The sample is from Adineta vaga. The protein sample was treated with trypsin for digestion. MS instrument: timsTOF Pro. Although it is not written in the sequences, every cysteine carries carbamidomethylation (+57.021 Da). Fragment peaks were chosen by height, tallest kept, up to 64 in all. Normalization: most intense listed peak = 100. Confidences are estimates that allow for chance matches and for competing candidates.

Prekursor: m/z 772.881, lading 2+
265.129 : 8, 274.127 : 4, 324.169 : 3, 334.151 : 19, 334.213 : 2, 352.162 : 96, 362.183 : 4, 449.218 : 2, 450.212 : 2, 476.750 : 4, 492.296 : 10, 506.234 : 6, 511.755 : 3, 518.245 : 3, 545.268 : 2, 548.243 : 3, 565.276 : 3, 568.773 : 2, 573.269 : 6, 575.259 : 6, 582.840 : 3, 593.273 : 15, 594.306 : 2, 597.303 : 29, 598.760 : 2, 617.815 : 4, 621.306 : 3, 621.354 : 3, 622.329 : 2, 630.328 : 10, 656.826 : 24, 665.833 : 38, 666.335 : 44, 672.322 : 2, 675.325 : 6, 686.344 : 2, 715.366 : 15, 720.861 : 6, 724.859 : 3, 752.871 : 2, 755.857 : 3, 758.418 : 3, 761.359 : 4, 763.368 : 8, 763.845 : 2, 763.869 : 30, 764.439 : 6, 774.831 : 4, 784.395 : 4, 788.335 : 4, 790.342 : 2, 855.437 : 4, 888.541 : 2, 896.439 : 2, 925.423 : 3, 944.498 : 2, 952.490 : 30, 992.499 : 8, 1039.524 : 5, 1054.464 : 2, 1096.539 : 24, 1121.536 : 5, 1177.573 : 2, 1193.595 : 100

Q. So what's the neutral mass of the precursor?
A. The m/z less the proton mass (1.00728), all multiplied by 2, is 1543.747 Da.

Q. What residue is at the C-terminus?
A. Arginine [R].

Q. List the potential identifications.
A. DVHPGSPAYEFGLR [very strong]

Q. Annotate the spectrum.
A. y4+ at 492.30, y6+ at 784.40, y7+ at 855.44, y8+ at 952.49, y8++ at 476.75, y9+ at 1039.52, y10+ at 1096.54, y11+ at 1193.60, y11++ at 597.30, y12++ at 665.83, y13++ at 715.37, b3+ at 352.16, b4+ at 449.22, b5+ at 506.23, b6+ at 593.27, b8+ at 761.36, y9-NH3++ at 511.76, y12-H2O++ at 656.83, b3-H2O+ at 334.15, b6-H2O+ at 575.26, a3+ at 324.17, a6+ at 565.28, prec-H2O++ at 763.87, int. PGSPAY at 573.27, y12++ isotope at 666.34

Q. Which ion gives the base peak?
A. The peak at m/z 1193.595 comes from y11+, that is, the last 11 residues (PGSPAYEFGLR), charge 1+.